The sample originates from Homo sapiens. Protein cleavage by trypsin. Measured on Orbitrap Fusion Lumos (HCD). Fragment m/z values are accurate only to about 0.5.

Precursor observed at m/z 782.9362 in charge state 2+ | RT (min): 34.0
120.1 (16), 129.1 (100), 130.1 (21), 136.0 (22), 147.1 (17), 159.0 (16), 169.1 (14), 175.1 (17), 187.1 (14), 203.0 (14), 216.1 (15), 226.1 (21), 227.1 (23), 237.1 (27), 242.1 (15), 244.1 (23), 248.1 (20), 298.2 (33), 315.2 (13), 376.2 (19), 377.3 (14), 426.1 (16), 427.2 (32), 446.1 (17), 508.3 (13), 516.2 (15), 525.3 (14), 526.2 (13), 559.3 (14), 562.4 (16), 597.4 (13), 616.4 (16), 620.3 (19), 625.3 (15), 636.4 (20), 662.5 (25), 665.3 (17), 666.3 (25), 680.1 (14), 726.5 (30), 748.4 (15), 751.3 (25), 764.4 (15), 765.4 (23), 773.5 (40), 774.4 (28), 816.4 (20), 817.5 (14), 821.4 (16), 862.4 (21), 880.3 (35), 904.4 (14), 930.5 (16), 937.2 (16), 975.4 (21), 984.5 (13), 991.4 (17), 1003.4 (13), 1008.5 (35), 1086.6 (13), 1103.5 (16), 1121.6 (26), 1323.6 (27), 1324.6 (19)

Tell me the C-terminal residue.
The residue is lysine (K).

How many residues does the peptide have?
Length: 12 residues.

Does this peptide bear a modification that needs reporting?
No, none to report.

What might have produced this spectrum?
LKGYQINWWKTK, near certain, 99%

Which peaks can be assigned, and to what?
147.1  y1 +K
248.1  y2 +T
376.2  y3 +K
562.4  y4 +W
748.4  y5 +W
862.4  y6 +N
975.4  y7 +I
1103.5  y8 +Q
1323.6  y10 +GY
662.5  y10²⁺
726.5  y11²⁺ +K
242.1  b2 +LK
1003.4  b8
129.1  y1-H2O
1086.6  y8-NH3
773.5  parent-H2O²⁺
136.0  imm Y
159.0  imm W
1324.6  y10 isotope

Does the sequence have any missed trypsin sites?
The peptide has 2, after K2 and K10.

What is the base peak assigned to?
The annotation at m/z 129.1 is y1-H2O, which stands for the last residue (K), charge 1+ after loss of water.